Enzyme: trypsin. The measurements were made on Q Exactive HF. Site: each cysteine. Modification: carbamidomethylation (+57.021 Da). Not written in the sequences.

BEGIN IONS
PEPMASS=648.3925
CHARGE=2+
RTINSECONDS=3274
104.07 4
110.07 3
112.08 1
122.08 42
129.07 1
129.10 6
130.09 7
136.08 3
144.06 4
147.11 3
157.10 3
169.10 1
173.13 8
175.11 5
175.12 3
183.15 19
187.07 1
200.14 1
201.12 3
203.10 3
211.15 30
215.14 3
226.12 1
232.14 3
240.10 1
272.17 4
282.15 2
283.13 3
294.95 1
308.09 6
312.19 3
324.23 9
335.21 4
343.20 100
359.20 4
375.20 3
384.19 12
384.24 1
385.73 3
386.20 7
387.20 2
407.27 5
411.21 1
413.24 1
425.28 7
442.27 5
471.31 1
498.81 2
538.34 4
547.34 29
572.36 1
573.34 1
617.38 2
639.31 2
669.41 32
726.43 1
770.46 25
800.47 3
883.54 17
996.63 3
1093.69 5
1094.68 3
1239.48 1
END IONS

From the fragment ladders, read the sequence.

Precursor at m/z 648.3925 and 2+, hence neutral mass 1294.770 Da.

y ladder (C-terminus first), start = water + proton (19.018):
y1 175.12: +156.10 = R
y2 272.17: +97.05 = P
y4 471.31: +199.14 = possibly A + K
y5 572.36: +101.05 = T
y6 669.41: +97.05 = P
y7 770.46: +101.05 = T
y8 883.54: +113.08 = L/I
y9 996.63: +113.09 = L/I
y10 1093.69: +97.06 = P
From the final y ion to the full peptide (MH+): 202.09 = possibly A + M, or T + T

The b ions, taken from the N-terminus, build up from a proton (1.007):
b2 203.10: +202.09 = possibly A + M, or T + T
b4 413.24: +210.14 = possibly L/I + P

Combined: (202.09 Da)PLLTPT(199.14 Da)PR. These steps give only the mass of each gap. L is written for L/I.

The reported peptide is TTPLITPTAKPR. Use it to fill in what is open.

Gap 202.09 -> TT (202.095)
Gap 199.14 -> AK (199.132)
Whole peptide: calculated 1294.761 Da, measured 1294.770.

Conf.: 99%
Peak labels: 175.12 is y1+; 272.17 is y2+; 471.31 is y4+; 572.36 is y5+; 669.41 is y6+; 335.21 is y6++; 770.46 is y7+; 385.73 is y7++; 883.54 is y8+; 442.27 is y8++; 996.63 is y9+; 498.81 is y9++; 1093.69 is y10+; 547.34 is y10++; 203.10 is b2+; 413.24 is b4+; 538.34 is y10-H2O++; 282.15 is b3-H2O+; 175.11 is a2+; 312.19 is TPL internal; 324.23 is PLI internal; 425.28 is TPLI internal